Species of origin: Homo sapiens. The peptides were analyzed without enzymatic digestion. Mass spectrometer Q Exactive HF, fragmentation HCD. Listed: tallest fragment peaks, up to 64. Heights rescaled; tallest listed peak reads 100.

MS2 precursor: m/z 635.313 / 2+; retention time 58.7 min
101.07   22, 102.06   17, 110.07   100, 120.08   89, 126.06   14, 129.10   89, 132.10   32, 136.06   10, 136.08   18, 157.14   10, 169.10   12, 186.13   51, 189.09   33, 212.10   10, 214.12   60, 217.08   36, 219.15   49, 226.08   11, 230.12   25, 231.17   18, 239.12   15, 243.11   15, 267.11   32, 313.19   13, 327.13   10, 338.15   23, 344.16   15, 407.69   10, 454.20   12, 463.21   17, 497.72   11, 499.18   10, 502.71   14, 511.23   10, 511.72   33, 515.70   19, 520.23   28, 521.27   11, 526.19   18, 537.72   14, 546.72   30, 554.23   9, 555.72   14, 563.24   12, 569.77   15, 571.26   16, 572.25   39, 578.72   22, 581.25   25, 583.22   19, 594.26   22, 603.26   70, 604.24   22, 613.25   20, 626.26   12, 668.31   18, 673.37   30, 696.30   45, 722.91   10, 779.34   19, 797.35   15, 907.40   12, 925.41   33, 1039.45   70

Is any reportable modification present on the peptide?
Modifications to report: none.

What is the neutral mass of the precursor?
Applying (m/z − 1.00728) × 2 yields 1268.611 Da.

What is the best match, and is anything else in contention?
SEDGHGITQNVL (prob. 99%)

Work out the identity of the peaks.
110.07: immonium H; 1039.45: b10; 696.30: b7; 217.08: b2; 189.09: a2; 511.72: b10-NH3++; 925.41: b9; 132.10: y1; 520.23: b10++; 101.07: immonium Q; 779.34: b8-H2O; 583.22: b6; 231.17: y2; 526.19: b5; 668.31: a7; 463.21: b9++; 102.06: immonium E; 797.35: b8; 569.77: b11++; 344.16: internal TQN; 907.40: b9-H2O; 454.20: b9-H2O++; 511.23: b10-H2O++

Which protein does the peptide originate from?
DIS3-like exonuclease 2 (DIS3L2, Q8IYB7), residues 175 to 186.

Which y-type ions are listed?
y1 and y2.